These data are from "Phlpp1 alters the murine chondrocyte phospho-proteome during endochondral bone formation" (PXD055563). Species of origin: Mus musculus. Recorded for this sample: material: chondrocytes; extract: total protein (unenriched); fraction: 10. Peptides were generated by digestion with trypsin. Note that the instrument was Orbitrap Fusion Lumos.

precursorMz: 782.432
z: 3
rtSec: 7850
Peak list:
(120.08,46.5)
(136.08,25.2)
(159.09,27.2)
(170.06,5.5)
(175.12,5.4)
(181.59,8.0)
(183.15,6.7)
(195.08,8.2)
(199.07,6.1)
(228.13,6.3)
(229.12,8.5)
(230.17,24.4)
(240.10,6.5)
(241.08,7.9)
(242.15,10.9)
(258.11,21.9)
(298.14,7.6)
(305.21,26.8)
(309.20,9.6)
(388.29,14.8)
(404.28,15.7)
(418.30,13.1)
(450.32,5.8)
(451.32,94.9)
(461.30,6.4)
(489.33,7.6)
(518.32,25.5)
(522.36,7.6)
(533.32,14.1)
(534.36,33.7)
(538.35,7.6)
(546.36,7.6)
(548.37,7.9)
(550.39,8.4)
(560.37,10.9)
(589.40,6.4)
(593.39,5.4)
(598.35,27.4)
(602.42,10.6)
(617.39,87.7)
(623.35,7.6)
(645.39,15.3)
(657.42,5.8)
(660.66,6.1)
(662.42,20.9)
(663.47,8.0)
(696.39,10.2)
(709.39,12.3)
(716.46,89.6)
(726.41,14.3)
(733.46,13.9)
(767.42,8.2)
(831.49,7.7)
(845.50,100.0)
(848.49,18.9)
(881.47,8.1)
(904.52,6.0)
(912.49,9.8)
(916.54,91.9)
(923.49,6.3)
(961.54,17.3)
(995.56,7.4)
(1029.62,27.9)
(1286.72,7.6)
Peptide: [+304.2071]-VNVVEALQEFWQM[+15.9949]K[+304.2071], near certain
PTMs: a TMTpro tag on the N-terminus, oxidation on M13 and a TMTpro tag on K14 | Molecular formula: C95[13C]14H171N21[15N]4O29S | Calculated mass: 2344.2746 Da | Intensity explained: 69% | Bonds covered: 12 of 13 | Taxon: Mus musculus | Precursor neutral mass: 2344.274 Da
Assigned peaks: 845.50 [b5], 451.32 [y1], 916.54 [b6], 716.46 [b4], 617.39 [b3], 120.08 [F immonium], 534.36 [y2-CH4SO], 1029.62 [b7], 598.35 [y2], 159.09 [W immonium], 305.21 [intact tag], 518.32 [b2], 258.11 [QE internal], 662.42 [y3-CH4SO], 848.49 [y4-CH4SO], 404.28 [b1], 726.41 [y3], 709.39 [y3-NH3], 242.15 [LQ internal], 912.49 [y4], 229.12 [VE internal], 1286.72 [b9], 995.56 [y5-CH4SO], 240.10 [QE-H2O internal], 589.40 [a3]